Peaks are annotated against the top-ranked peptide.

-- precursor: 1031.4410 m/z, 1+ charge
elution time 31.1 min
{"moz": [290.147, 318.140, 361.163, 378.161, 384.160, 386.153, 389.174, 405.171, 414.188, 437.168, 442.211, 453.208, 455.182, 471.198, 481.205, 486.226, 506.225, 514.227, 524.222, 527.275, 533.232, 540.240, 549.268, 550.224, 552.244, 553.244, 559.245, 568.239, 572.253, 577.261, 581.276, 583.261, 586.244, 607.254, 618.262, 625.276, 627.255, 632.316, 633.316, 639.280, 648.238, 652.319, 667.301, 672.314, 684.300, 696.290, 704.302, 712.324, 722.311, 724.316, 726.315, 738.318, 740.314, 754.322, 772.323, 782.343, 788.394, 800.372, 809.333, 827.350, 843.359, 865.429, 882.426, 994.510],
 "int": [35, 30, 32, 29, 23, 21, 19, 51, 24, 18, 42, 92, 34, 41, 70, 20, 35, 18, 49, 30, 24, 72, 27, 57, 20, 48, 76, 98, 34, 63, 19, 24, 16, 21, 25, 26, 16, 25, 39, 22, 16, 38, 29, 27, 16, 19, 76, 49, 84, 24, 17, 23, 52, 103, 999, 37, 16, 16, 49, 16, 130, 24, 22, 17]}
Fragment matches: y3 +YSW 455.182, y4 +Y 618.262, y6 +PG 772.323, y7 +A 843.359, b5 414.188, b6 +Y 577.261, b7 +Y 740.314, b8 +S 827.350, y6-H2O 754.322, b6-H2O 559.245, b7-H2O 722.311, b8-H2O 809.333, a6 549.268, a7 712.324, int PGY 318.140, int APGY 389.174, int PGYY 481.205, int PGYYS 568.239
Ranking:
#1 STAPGYYSW, probability 99%
Molecular formula: C49H62N10O15; Intensity explained: 58%; Cleavages seen: 6 of 8; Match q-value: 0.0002; Precursor neutral mass: 1030.434 Da; Residues the ladder does not order: S1-T2, P4-G5

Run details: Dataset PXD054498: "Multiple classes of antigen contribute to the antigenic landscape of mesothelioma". Taxonomy: Homo sapiens. Conditions of this sample: material: pleural effusion cells; clinical group: epithelioid malignant pleural mesothelioma; extract: HLA class I peptides (W6/32 immunoprecipitation). The peptides went into the measurement without being digested by a protease. Source instrument: Bruker Daltonics timsTOF series.